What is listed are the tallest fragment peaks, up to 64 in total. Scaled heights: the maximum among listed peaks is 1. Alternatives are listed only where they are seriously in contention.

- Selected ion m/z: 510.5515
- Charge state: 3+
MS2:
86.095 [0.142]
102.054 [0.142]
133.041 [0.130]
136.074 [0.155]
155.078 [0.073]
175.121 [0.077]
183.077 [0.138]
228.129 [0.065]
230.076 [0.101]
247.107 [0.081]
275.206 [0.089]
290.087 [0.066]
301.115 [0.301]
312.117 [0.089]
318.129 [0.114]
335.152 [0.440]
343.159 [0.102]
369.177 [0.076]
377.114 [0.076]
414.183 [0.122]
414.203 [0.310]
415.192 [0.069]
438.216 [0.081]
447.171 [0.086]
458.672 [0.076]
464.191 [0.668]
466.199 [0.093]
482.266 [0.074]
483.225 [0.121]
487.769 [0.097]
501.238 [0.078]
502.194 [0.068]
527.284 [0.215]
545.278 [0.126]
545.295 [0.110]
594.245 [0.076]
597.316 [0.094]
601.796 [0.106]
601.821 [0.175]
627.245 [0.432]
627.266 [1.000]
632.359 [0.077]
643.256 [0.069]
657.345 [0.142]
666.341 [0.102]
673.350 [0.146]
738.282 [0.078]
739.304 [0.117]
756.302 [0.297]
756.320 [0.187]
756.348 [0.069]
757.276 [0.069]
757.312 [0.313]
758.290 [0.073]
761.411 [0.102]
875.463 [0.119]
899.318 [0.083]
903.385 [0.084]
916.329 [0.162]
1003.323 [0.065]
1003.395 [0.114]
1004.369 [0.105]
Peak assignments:
- y1, 175.121
- y2, 335.152
- y3, 464.191
- y4, 627.245
- y5, 756.302
- y6, 916.329
- y6^2, 458.672
- y7^2, 502.194
- y9^2, 594.245
- b3, 343.159
- b4, 414.203
- b5, 527.284
- b8, 903.385
- y2-NH3, 318.129
- y3-NH3, 447.171
- y5-H2O, 738.282
- y6-NH3, 899.318
- y10-NH3^2, 643.256
- b7-H2O, 756.348
- b7-NH3, 757.312
- internal-NDA, 301.115
- internal-SC[Carbamidomethyl]E, 377.114
- immonium L/I, 86.095
- immonium E, 102.054
- immonium Y, 136.074
Sequence: INDALSC[Carbamidomethyl]EYEC[Carbamidomethyl]R, 99%
Modified residues: carbamidomethylation on C7 and carbamidomethylation on C11 | Elemental formula: C61H96N18O24S2 | Error: +2.6 ppm | Matched intensity: 50% | Bonds covered: 9 of 11 | Source protein: Protein FAM98B (FAM98B, Q52LJ0) | Residues: 210-221 | Species: Homo sapiens | Order not fixed by the main ion series: I1-D3

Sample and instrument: The sample originates from Homo sapiens. Sample conditions: strain: 414C2 induced pluripotent stem cell line; material: cells. Proteolysis was carried out with trypsin. Acquisition instrument: TripleTOF 5600.